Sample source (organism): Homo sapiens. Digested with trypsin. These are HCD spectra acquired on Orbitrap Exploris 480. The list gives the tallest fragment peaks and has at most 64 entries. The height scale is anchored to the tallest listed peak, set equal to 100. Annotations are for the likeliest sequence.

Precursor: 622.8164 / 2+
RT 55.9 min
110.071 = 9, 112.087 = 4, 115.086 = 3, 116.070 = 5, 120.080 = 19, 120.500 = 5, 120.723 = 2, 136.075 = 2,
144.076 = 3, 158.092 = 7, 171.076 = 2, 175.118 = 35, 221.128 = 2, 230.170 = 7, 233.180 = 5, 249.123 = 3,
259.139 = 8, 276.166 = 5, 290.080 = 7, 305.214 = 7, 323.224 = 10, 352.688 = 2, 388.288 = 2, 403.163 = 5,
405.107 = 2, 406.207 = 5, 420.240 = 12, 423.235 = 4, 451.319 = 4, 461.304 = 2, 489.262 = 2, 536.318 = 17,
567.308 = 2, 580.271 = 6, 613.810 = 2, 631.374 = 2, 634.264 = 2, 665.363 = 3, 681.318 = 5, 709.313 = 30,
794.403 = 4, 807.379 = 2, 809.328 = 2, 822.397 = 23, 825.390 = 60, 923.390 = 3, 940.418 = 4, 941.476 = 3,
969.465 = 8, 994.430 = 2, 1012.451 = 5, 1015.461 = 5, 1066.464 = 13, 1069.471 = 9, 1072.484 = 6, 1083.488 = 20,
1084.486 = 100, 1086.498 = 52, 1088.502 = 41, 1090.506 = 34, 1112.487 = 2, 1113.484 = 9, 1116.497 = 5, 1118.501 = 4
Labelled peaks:
- 175.118: y1
- 276.166: y2
- 423.235: y3
- 536.318: y4
- 665.363: y5
- 825.390: y6
- 420.240: b1
- 580.271: b2
- 709.313: b3
- 822.397: b4
- 969.465: b5
- 158.092: y1-NH3
- 259.139: y2-NH3
- 406.207: y3-NH3
- 807.379: y6-H2O
- 681.318: a3
- 794.403: a4
- 941.476: a5
- 613.810: precursor-H2O^2
- 403.163: internal C[Carbamidomethyl]EL
- 112.087: imm R-NH3
- 120.080: imm F
- 305.214: cleaved tag
Potential peptides:
1. [TMTpro]-N[Deamidated]C[Carbamidomethyl]ELFTR	99%
Elemental formula: C47[13C]7H86N12[15N]2O17S; Mass error: -0.7 ppm; Explained intensity: 41%; Protein match: Coagulation factor X (F10, P00742); Residues: 120-126; Measured neutral mass: 1243.618 Da; Stretches of unproven order: none